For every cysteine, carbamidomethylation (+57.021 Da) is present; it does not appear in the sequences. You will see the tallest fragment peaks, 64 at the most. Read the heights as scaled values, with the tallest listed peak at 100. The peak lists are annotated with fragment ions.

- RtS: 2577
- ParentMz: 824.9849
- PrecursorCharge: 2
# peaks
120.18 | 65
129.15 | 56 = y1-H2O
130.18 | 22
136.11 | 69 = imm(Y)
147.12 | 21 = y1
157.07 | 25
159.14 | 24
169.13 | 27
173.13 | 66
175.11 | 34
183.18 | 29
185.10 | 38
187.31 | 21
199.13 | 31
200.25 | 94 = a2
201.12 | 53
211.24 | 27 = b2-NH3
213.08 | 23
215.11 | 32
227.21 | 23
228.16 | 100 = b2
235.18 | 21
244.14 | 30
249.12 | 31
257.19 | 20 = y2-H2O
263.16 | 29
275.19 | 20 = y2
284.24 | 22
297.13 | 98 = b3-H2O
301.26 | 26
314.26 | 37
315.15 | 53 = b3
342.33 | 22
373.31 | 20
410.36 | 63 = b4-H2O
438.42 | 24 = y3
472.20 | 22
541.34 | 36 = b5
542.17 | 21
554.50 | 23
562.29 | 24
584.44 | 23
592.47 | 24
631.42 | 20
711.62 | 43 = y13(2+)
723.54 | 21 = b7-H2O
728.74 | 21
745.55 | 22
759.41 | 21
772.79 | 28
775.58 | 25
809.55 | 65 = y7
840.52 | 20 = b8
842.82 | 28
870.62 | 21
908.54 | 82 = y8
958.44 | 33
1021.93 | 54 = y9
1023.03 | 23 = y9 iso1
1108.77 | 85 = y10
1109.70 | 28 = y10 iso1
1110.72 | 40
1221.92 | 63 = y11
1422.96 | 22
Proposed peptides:
1) NLSILSIVGSNIYKK	0.99
Mods: none | Calculated monoisotopic mass: 1647.9560 Da | Matched intensity: 50% | Bond coverage: 10 of 14 | Measured neutral mass: 1647.955 Da

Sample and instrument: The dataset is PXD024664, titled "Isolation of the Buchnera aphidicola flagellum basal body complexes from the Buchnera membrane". The sample was taken from Buchnera aphidicola str. APS (Acyrthosiphon pisum). Recorded for this sample: strain: APS (symbiont of Acyrthosiphon pisum); material: Buchnera cells isolated from pea aphids; host: Acyrthosiphon pisum line LSR1, 4th instar. The digesting enzyme was trypsin. MS used: Orbitrap Fusion. The fragment scans are low resolution (about ±0.5 m/z).